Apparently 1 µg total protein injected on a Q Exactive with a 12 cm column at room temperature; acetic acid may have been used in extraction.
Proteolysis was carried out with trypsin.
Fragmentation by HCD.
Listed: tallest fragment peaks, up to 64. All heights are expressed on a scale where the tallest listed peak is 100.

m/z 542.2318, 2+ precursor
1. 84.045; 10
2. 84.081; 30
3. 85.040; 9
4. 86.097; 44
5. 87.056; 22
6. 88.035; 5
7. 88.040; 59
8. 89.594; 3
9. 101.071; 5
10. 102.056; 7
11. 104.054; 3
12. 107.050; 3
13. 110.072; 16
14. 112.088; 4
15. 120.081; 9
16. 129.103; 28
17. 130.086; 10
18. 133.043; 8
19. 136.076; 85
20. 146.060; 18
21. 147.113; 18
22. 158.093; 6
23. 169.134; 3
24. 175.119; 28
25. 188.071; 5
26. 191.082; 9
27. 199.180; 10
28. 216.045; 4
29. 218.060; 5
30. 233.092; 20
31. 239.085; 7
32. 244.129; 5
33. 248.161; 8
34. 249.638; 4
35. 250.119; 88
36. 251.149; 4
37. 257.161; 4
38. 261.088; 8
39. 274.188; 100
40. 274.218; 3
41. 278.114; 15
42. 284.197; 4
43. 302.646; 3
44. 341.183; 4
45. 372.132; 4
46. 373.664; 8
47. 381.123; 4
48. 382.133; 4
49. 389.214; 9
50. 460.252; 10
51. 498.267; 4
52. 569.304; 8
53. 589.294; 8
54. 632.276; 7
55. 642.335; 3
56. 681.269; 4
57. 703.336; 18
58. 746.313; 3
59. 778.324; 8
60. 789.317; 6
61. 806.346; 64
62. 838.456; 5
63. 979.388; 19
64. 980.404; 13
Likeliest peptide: NYCNEADVR
Estimated confidence: secure, 99%
Lower-ranked matches: nothing close
Modifications: none | Chemical formula: C43H66N14O17S | Calculated mass: 1082.4451 Da | Bonds covered: 7 of 8 | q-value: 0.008 | Neutral mass: 1082.449 Da
Peak assignments: 274.188: y2+, 250.119: a2+, 136.076: Y immonium, 806.346: y7+, 88.040: D immonium, 175.119: y1+, 87.056: a1+, 703.336: y6+, 278.114: b2+, 460.252: y4+, 84.045: E-H2O immonium, 389.214: y3+, 261.088: b2-NH3+, 589.294: y5+, 102.056: E immonium, 789.317: y7-NH3+, 158.093: y1-NH3+, 218.060: int(CN), 257.161: y2-NH3+, 381.123: b3+, 112.088: R-NH3 immonium